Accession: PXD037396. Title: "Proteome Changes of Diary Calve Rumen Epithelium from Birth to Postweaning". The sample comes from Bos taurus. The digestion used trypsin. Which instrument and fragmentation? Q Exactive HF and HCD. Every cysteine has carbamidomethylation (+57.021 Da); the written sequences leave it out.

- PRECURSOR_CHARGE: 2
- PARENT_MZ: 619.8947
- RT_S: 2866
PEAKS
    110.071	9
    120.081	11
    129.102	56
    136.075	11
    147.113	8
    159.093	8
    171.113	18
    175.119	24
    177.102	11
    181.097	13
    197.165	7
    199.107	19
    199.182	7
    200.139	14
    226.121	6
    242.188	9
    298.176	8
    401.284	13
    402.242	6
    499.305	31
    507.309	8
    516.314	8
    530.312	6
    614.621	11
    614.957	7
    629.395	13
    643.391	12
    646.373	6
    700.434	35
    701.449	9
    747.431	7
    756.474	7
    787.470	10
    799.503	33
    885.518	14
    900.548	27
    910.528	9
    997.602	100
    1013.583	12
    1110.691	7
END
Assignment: KLPTVALDLLR
Probability: 99%
Other candidates: nothing close
Molecular formula: C57H103N15O15
Theoretical neutral mass: 1237.7758 Da
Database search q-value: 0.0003
From protein: MYB binding protein 1a (MYBBP1A, E1BKX3)
Location: 267-277
Precursor neutral mass: 1237.775 Da
Residues whose order the peaks leave open: none
Annotated peaks: 171.113 = internal VA, 175.119 = y1, 181.097 = internal PT-H2O, 199.107 = internal PT, 242.188 = b2, 298.176 = internal PTV, 401.284 = y3, 499.305 = y9++, 516.314 = y4, 629.395 = y5, 700.434 = y6, 799.503 = y7, 900.548 = y8, 997.602 = y9, 1110.691 = y10
Probably mixed in: NLQEILQGAVR, charge 2, m/z 620.85; its peaks: 402.242 = y4, 643.391 = y6, 756.474 = y7, 885.518 = y8